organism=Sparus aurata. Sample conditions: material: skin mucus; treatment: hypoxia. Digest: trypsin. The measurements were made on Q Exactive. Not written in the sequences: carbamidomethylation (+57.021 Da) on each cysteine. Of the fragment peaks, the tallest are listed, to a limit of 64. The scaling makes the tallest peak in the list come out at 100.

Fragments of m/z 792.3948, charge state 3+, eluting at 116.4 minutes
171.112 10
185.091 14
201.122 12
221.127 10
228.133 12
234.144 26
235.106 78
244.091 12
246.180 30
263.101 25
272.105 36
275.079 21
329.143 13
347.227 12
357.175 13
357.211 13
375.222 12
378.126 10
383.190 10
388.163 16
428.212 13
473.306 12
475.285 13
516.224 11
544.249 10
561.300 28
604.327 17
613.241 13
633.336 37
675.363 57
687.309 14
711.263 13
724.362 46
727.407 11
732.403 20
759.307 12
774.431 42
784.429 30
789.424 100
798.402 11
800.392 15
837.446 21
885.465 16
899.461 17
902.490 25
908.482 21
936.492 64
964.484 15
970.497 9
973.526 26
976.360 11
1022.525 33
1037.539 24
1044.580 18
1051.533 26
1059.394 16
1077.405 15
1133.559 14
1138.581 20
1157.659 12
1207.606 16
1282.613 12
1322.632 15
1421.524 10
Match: LGGEVACLVAGTNCAQVAEQISK (0.99)
Formula: C98H167N29O35S2
Mass error: +0.2 ppm
Intensity explained: 28%
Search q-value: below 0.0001
Precursor neutral mass: 2374.163 Da
Peak identities:
| m/z | ion |
|---|---|
| 675.36 | y6 |
| 774.43 | y7 |
| 234.14 | y2 |
| 973.53 | y9 |
| 902.49 | y8 |
| 604.33 | y5 |
| 899.46 | b9 |
| 885.47 | y8-17 |
| 800.39 | b8 |
| 1133.56 | y10 |
| 687.31 | b7 |
| 357.18 | b4 |
| 329.14 | internal AEQ |
| 475.29 | y4 |
| 428.21 | internal QVAE |
| 244.09 | internal GGE |
| 228.13 | b3 |
| 347.23 | y3 |
| 171.11 | b2 |
| 970.50 | b10 |